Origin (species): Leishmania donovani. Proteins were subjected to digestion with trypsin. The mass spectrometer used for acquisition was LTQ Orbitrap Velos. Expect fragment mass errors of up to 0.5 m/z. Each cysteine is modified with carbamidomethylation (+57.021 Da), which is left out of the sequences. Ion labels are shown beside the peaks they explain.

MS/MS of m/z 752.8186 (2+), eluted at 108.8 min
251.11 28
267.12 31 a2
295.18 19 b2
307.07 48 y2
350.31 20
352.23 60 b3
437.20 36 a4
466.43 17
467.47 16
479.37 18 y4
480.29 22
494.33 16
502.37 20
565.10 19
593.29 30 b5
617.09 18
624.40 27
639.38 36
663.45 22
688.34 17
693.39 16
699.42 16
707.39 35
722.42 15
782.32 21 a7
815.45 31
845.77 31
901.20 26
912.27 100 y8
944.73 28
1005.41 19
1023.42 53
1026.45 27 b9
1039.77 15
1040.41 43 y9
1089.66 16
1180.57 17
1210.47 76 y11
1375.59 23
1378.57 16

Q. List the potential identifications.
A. FFGLQCGTDGDCK (almost certain, 99%)